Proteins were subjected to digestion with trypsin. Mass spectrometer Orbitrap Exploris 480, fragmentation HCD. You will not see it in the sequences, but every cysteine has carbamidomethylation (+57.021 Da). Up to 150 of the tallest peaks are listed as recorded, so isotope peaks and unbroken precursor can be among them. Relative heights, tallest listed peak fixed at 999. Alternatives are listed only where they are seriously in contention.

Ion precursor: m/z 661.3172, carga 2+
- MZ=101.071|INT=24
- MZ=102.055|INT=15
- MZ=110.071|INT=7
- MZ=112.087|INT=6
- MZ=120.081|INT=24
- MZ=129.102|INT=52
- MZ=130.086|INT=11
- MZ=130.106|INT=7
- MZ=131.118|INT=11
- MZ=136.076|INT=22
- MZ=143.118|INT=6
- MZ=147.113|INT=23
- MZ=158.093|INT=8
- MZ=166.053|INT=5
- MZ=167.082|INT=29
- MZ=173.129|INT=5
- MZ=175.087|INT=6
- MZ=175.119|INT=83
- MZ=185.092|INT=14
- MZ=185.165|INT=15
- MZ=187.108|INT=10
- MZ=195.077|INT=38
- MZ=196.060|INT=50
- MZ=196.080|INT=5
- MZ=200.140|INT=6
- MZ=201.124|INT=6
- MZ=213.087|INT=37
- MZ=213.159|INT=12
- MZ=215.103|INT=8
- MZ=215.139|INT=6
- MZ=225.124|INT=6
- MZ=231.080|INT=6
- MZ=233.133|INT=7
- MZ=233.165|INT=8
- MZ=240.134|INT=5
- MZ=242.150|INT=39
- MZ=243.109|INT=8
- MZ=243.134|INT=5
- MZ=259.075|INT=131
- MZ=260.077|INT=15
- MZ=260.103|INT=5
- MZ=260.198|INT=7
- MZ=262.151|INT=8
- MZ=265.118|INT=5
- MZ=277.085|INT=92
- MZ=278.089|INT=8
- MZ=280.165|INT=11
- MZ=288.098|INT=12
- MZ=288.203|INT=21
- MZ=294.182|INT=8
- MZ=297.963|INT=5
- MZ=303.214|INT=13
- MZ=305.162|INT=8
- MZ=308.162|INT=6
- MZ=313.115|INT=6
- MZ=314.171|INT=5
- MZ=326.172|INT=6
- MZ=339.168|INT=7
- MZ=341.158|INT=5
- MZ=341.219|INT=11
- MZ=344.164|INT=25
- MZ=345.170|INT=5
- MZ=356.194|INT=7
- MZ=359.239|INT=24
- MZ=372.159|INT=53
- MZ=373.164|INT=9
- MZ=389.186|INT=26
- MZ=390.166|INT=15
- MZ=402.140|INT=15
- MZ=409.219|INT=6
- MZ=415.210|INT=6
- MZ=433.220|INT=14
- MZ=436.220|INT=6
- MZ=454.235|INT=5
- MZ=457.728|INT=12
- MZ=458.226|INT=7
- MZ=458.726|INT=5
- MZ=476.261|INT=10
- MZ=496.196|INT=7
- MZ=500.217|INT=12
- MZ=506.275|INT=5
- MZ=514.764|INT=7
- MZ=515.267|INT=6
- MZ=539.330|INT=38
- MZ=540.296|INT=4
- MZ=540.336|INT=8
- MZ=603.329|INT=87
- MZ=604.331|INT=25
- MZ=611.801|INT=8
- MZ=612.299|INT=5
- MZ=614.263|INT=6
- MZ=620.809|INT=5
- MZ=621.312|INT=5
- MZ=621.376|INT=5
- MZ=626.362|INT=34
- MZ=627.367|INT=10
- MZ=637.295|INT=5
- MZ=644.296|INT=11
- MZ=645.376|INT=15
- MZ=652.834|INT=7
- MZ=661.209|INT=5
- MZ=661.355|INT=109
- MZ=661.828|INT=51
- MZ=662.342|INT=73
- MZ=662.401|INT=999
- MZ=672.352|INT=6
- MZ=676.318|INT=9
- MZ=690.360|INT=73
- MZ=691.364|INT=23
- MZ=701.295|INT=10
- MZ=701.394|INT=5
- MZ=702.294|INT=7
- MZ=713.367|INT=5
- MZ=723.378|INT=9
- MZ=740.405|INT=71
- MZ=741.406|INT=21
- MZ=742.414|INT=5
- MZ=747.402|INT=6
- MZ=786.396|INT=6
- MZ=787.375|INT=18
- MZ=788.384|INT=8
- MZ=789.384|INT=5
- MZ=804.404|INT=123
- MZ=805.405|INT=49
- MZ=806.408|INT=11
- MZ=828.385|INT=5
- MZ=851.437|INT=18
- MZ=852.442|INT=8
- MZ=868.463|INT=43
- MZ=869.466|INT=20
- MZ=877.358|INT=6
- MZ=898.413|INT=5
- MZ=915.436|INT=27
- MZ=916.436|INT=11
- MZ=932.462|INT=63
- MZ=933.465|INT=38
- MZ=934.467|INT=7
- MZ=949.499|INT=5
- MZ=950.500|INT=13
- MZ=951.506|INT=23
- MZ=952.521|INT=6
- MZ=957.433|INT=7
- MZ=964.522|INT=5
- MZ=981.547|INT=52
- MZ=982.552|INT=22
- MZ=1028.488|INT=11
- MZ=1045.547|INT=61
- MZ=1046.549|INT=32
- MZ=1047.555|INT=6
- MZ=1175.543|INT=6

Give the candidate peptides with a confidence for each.
- EM[Oxidation]LQNSPM[Oxidation]ALR | 0.99

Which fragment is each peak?
b2-H2O (259.075); y7 (804.404); b2 (277.085); y5 (603.329); y1 (175.119); y6 (690.360); y7-CH4SO (740.405); y8 (932.462); y9 (1045.547); b3-H2O (372.159); y9-CH4SO (981.547); y7 M+1 (805.405); y8-CH4SO (868.463); LQ internal (242.150); y5-CH4SO (539.330); y8 M+1 (933.465); b2-CH4SO (213.087); y6-CH4SO (626.362); y9 M+1 (1046.549); SP-H2O internal (167.082); y8-NH3 (915.436); M[Oxidation]LQ internal (389.186); y5 M+1 (604.331); imm. Q (101.071); y3 (359.239); y6 M+1 (691.364); y9-CH4SO M+1 (982.552); y2 (288.203); y7-CH4SO M+1 (741.406); y8-CH4SO M+1 (869.466); y7-NH3 (787.375); b2-H2O M+1 (260.077); a1 (102.055); b3 (390.166); SP internal (185.092); y8-H2O^2+ (457.728); b4-H2O (500.217); y7 M+2 (806.408); y8-NH3 M+1 (916.436); b6-H2O (701.295); y6-CH4SO M+1 (627.367); b3-H2O M+1 (373.164); b2 M+1 (278.089); y7-NH3 M+1 (788.384); QN internal (243.109); y1-NH3 (158.093); y5-CH4SO M+1 (540.336); b6-H2O M+1 (702.294); y8 M+2 (934.467); LQN internal (356.194); y8-H2O^2+ M+1 (458.226); y9-NH3^2+ (514.764); y7-H2O (786.396); b5-H2O (614.263); y9 M+2 (1047.555); imm. R-NH3 (112.087); y9-NH3^2+ M+1 (515.267); b3-CH4SO (326.172); y6-H2O (672.352); y7-CH4SO M+2 (742.414); y7-NH3 M+2 (789.384); y4 (506.275); y8-H2O^2+ M+2 (458.726)

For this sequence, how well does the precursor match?
Error in ppm: +2.4 (calculated m/z 661.3156).

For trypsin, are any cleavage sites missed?
Zero missed sites.

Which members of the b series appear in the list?
b2 and b3.

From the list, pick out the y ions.
y1, y2, y3, y4, y5, y6, y7, y8 and y9.